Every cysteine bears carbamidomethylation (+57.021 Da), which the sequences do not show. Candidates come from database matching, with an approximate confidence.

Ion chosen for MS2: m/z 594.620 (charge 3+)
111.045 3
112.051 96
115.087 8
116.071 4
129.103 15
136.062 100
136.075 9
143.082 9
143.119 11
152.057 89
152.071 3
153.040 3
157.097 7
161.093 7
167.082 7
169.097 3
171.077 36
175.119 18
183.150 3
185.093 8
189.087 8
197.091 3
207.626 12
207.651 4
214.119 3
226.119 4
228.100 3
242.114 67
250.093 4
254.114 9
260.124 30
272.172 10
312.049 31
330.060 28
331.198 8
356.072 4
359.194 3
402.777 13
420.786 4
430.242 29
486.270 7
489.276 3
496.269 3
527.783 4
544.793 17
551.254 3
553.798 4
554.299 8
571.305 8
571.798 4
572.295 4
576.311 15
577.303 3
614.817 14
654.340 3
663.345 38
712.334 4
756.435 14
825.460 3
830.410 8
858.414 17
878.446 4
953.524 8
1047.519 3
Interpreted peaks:
* 161.09 = a_2
* 171.08 = b_2-H2O
* 175.12 = y_1
* 189.09 = b_2
* 242.11 = b_3-H2O
* 260.12 = b_3
* 331.20 = a_4
* 359.19 = b_4
* 430.24 = y_4
* 527.78 = y_11-H3PO4++
* 571.31 = y_12-H3PO4++
* 614.82 = y_13-H3PO4++
* 663.35 = y_14-H3PO4++
* 712.33 = y_14++
* 756.44 = y_7
* 825.46 = y_8-H3PO4
* 953.52 = y_10-H3PO4
Peptide: TSAVPSSTGAS[Phospho]PTKPSAR [0.85]; alternatively TSAVPSST[Phospho]GASPTKPSAR [0.10]
The peaks do not settle the modification site.
Calculated mass: 1780.8357 Da | Share of listed intensity explained: 33% | Bond coverage: 6 of 17 | Species: Neurospora crassa | Measured neutral mass: 1780.838 Da | Residues whose order the peaks leave open: T1-S2, P5-S11, P12-K14, P15-A17

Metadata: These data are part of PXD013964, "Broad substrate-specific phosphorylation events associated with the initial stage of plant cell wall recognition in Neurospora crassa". The sample was taken from Neurospora crassa. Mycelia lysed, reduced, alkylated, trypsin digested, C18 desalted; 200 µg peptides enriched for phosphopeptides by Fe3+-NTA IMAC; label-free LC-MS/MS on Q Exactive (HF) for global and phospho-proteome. Protein cleavage by trypsin.